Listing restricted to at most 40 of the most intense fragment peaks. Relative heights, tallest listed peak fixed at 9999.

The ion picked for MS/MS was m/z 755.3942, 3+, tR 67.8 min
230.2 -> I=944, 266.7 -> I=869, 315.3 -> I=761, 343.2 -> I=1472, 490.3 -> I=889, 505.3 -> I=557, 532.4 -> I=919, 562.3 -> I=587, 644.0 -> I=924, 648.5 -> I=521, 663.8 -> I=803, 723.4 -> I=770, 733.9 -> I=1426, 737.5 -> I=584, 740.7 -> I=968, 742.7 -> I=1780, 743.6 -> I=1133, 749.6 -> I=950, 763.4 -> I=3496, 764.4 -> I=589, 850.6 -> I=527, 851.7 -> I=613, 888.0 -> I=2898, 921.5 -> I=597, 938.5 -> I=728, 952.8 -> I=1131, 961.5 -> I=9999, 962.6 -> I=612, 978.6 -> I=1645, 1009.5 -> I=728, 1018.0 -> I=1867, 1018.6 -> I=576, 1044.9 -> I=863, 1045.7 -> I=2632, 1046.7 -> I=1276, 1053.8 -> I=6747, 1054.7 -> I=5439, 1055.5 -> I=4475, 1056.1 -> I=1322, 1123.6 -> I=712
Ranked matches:
* [TMT6plex]-IFGTDSQYNAYNEK[TMT6plex]R	0.99
Formula: C95[13C]8H156N24[15N]2O31 | Monoisotopic mass: 2263.1639 Da | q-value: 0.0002 | Protein match: Methylsterol monooxygenase 1 (MSMO1, Q15800) | Position in protein: 271-285 | Protein's organism: Homo sapiens | Neutral mass: 2263.161 Da | Residues the ladder does not order: G3-T4, S6-Q7, Y8-N9, Y11-E13
Fragment annotation: 961.5 [y14 2+], 763.4 [b5], 888.0 [y13 2+], 1045.7 [b14 2+], 978.6 [b7], 343.2 [b1], 749.6 [precursor-H2O 3+], 644.0 [y8 2+], 532.4 [y2], 490.3 [b2], 266.7 [y2 2+], 663.8 [b10 2+], 315.3 [a1], 938.5 [y5], 1009.5 [y6], 921.5 [y5-NH3], 764.4 [b5 M+1], 505.3 [y6 2+], 648.5 [b4]

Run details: The analysed material came from Homo sapiens. Sample details: fraction: 17. Proteins were digested with trypsin. The spectra come from Orbitrap Fusion Lumos, and fragmentation was by CID. Fragments were measured at unit resolution, so match them within 0.5 m/z.